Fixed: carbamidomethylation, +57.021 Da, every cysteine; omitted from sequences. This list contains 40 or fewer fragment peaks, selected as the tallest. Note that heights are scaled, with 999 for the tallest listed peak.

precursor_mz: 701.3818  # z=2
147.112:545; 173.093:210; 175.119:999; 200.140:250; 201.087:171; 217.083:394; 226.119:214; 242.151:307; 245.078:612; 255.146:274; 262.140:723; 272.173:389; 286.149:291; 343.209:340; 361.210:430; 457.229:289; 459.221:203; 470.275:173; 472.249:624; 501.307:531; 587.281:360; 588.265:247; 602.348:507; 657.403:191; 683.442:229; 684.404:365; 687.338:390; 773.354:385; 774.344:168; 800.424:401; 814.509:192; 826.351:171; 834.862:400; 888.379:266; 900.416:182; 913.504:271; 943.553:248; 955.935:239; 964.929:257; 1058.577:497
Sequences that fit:
1. SGAKDEVILQVDK | 0.99
Theoretical neutral mass: 1400.7511 Da | Precursor mass error: -1.5 ppm | Matched intensity: 40% | Organism: Cupriavidus metallidurans | Residues the ladder does not order: S1-K4
Assigned peaks:
y1 147.11
y2 262.14
y3 361.21
y5 602.35
y7 814.51
y8 943.55
y9 1058.58
b5 459.22
b6 588.27
b7 687.34
b8 800.42
b9 913.50
y4-NH3 472.25
int DEVI 457.23

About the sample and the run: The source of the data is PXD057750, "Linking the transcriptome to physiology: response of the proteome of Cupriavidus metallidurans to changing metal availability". Sample from Cupriavidus metallidurans CH34. Experimental condition: medium: Tris-buffered mineral salt medium with sodium gluconate. Proteolytic enzyme: trypsin. Measured on Orbitrap Exploris 480 (HCD).